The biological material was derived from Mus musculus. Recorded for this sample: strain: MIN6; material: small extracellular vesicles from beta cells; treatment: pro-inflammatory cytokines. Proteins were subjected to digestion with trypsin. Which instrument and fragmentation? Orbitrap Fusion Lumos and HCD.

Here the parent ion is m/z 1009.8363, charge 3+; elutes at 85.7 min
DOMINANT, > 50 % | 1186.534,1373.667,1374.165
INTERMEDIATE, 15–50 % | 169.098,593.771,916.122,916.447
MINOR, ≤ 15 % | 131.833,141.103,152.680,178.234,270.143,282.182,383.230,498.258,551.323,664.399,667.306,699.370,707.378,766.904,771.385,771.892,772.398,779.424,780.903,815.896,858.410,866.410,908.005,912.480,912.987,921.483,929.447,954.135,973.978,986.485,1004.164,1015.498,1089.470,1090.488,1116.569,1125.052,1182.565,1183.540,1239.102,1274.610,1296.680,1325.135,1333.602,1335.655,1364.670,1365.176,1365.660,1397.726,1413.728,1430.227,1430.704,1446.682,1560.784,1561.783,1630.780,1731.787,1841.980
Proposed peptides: {"APIPTALDTNSSKTPSLFPC[Carbamidomethyl]ASGAFSSFR": "almost certain, 99%"}
Chemical formula: C134H207N35O43S; Monoisotopic mass: 3026.4808 Da; Precursor error: +2.1 ppm; Share of listed intensity explained: 78%; Bonds covered: 17 of 28; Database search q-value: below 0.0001; Source protein: Galectin-3-binding protein (Lgals3bp, Q07797); Protein's organism: Mus musculus; Stretches of unproven order: A1-P2, T9-S11, S12-K13, P15-S16, G23-R29
Peak labels: 771.39: y7 | 858.41: y8 | 929.45: y9 | 1089.47: y10 | 1186.53: y11 | 593.77: y11(2+) | 1333.60: y12 | 667.31: y12(2+) | 1446.68: y13 | 1630.78: y15 | 815.90: y15(2+) | 1731.79: y16 | 866.41: y16(2+) | 973.98: y18(2+) | 1125.05: y21(2+) | 1182.57: y22(2+) | 1239.10: y23(2+) | 1274.61: y24(2+) | 1325.14: y25(2+) | 1373.67: y26(2+) | 1430.23: y27(2+) | 169.10: b2 | 282.18: b3 | 551.32: b6 | 664.40: b7 | 779.42: b8 | 1296.68: b13 | 1397.73: b14 | 699.37: b14(2+) | 1841.98: b18 | 921.48: b18(2+) | 1364.67: y26-H2O(2+) | 912.48: b18-H2O(2+) | 912.99: b18-NH3(2+) | 141.10: a2 | 1004.16: precursor-NH3(3+) | 270.14: PTA internal | 383.23: IPTA internal | 498.26: PTALD internal | 1365.18: y26-H2O(2+) M+1 | 1374.17: y26(2+) M+1